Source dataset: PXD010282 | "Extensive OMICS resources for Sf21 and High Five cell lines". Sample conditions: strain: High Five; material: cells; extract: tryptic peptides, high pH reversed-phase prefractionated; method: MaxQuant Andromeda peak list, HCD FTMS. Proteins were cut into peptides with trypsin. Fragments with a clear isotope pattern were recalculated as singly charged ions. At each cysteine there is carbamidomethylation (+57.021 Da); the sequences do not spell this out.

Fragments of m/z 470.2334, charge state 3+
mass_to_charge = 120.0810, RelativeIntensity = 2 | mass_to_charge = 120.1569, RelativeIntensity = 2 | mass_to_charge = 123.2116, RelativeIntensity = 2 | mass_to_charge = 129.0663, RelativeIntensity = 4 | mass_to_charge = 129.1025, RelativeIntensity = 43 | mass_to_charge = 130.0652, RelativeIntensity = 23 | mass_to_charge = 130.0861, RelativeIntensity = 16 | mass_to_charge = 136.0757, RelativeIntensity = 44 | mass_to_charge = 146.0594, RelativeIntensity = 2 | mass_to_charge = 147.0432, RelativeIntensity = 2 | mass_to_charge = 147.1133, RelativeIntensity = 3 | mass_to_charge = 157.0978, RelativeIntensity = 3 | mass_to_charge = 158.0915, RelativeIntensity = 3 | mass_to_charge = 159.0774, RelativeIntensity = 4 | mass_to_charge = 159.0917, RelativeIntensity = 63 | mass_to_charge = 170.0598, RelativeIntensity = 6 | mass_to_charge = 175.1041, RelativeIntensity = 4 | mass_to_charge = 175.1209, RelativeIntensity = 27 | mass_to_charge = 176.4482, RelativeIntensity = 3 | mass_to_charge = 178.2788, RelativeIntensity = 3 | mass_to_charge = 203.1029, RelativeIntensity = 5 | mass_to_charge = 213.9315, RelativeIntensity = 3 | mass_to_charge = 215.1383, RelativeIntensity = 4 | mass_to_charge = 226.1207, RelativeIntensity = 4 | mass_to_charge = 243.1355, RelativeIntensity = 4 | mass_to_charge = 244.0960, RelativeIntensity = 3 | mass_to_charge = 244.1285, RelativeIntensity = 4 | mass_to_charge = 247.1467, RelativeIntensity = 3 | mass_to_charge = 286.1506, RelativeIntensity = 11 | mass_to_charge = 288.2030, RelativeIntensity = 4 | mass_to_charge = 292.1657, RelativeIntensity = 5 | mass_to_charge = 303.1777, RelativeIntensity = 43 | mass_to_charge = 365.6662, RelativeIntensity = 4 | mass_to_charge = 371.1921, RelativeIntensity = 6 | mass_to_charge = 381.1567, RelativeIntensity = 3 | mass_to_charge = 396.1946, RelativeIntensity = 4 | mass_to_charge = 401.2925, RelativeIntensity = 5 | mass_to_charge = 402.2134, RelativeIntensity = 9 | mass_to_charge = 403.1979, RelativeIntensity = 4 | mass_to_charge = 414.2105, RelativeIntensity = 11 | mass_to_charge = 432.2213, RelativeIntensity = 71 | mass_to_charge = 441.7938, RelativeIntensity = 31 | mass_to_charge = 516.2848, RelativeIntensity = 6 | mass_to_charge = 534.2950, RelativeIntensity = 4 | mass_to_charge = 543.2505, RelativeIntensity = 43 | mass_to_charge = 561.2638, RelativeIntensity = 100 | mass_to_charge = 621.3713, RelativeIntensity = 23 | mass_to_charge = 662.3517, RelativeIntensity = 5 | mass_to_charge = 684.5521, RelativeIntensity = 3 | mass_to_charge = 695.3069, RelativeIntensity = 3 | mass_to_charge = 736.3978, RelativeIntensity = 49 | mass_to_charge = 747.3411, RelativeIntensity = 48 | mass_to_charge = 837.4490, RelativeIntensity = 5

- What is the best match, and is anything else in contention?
    YKLEQWEEQR (0.99)

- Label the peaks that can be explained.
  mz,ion
561.2638,y4
432.2213,y3
159.0917,immonium W
747.3411,y5
136.0757,immonium Y
303.1777,y2
543.2505,y4-H2O
175.1209,y1
414.2105,y3-H2O
286.1506,y2-NH3
516.2848,b4-H2O
371.1921,internal LEQ
292.1657,b2
662.3517,b5
243.1355,internal LE
534.2950,b4
215.1383,internal LE-CO
365.6662,y5-NH3 2+
158.0915,y1-NH3

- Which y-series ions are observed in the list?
  y1, y2, y3, y4 and y5.

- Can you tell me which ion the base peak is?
  Identity of m/z 561.2638: y4 - the last 4 residues (EEQR), charge 1+.

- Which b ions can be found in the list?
  b2, b4 and b5.

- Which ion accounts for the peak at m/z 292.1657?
  For m/z 292.1657, the assignment is b2: the first 2 residues (YK), charge 1+.